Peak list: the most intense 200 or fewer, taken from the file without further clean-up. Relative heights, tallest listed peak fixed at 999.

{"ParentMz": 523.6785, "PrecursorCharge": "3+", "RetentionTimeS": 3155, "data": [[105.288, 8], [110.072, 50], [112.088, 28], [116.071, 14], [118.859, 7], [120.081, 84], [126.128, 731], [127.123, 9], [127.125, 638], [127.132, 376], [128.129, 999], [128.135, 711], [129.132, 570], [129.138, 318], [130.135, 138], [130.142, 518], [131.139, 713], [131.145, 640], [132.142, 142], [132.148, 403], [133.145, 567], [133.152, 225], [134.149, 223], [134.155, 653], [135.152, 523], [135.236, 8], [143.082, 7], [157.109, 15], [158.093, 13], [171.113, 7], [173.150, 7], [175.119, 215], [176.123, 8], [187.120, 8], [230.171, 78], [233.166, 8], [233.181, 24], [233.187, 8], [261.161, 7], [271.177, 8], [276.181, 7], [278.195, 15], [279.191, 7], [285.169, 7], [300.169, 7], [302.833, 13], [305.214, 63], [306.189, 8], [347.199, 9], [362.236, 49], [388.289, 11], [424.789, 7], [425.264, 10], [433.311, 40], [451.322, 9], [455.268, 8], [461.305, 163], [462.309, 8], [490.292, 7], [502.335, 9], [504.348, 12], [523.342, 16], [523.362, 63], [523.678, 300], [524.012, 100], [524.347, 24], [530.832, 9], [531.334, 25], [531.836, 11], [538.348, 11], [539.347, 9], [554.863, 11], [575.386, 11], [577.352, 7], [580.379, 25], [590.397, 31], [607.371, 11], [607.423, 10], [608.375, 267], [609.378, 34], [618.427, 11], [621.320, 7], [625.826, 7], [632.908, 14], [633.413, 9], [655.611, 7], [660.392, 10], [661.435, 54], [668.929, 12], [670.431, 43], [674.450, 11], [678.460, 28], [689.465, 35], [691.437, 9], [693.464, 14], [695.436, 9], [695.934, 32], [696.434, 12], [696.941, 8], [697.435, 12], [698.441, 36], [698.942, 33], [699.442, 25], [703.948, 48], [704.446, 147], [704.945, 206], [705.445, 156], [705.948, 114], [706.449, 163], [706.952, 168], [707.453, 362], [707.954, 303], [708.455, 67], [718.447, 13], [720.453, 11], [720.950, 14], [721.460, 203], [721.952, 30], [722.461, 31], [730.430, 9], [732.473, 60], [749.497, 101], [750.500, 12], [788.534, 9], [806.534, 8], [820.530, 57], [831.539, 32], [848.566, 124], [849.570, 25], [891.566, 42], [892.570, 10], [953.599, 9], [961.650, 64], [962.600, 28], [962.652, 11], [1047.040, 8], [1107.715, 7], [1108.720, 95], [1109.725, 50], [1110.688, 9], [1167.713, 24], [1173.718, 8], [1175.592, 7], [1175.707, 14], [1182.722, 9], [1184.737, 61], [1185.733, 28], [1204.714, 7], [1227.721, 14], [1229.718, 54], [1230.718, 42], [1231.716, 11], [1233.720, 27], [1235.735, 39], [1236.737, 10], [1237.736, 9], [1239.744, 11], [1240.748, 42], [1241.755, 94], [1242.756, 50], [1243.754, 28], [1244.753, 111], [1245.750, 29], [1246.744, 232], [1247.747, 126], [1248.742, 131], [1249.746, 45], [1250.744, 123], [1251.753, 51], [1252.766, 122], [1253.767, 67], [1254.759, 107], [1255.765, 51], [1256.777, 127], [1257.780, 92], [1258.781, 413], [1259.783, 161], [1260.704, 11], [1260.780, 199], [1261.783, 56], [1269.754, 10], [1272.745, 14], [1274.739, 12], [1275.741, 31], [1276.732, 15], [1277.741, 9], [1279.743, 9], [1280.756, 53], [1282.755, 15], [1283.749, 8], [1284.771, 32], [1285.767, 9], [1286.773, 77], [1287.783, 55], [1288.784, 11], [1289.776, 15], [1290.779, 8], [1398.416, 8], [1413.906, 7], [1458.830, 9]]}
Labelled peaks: 175.12 [y1+] | 607.42 [y2+] | 678.46 [y3+] | 749.50 [y4+] | 848.57 [y5+] | 424.79 [y5++] | 961.65 [y6+] | 1108.72 [y7+] | 554.86 [y7++] | 362.24 [b1+] | 461.31 [b2+] | 608.38 [b3+] | 721.46 [b4+] | 820.53 [b5+] | 891.57 [b6+] | 962.60 [b7+] | 157.11 [y1-H2O+] | 158.09 [y1-NH3+] | 590.40 [y2-NH3+] | 661.44 [y3-NH3+] | 732.47 [y4-NH3+] | 831.54 [y5-NH3+] | 433.31 [a2+] | 580.38 [a3+] | 693.46 [a4+] | 523.68 [p+++] | 575.39 [internal AAK(+304.21)] | 674.45 [internal VAAK(+304.21)] | 112.09 [Imm-R-NH3] | 120.08 [Imm-F] | 305.21 [whole tag] | 126.13 [reporter ion] | 127.12 [reporter ion] | 127.13 [reporter ion] | 127.13 [reporter ion] | 128.13 [reporter ion] | 128.14 [reporter ion] | 129.13 [reporter ion] | 129.14 [reporter ion] | 130.14 [reporter ion] | 130.14 [reporter ion] | 131.14 [reporter ion] | 131.15 [reporter ion] | 132.14 [reporter ion] | 132.15 [reporter ion] | 133.15 [reporter ion] | 133.15 [reporter ion] | 134.15 [reporter ion] | 134.16 [reporter ion] | 135.15 [reporter ion] | 176.12 [y1+ M+1] | 462.31 [b2+ M+1] | 524.01 [p+++ M+1] | 524.35 [p+++ M+2] | 609.38 [b3+ M+1] | 722.46 [b4+ M+1] | 750.50 [y4+ M+1] | 849.57 [y5+ M+1] | 892.57 [b6+ M+1] | 962.65 [y6+ M+1] | 1109.73 [y7+ M+1]
Sequences that fit:
#1 (+304.21)-GVFIVAAK(+304.21)R (confidence 99%)
Precursor error: +4.9 ppm | Matched intensity: 66% | Backbone bonds with an ion: 8 of 8 | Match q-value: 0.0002 | From protein: 3-ketoacyl-CoA thiolase, mitochondrial (Acaa2, Q8BWT1) | Residues: 6-14 | Observed mass: 1568.014 Da | Residues the ladder does not order: none

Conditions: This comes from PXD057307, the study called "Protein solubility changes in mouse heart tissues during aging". Origin (species): Mus musculus. The study examines how protein solubility changes in mouse heart tissue with aging, profiling soluble and insoluble protein fractions. Samples from different ages were labeled with 18-plex TMT, pooled and fractionated, so each run holds all conditions. Sample conditions: material: heart tissue; fraction: 40. Peptides were generated by digestion with trypsin. MS instrument: Q Exactive HF | fragmentation: HCD.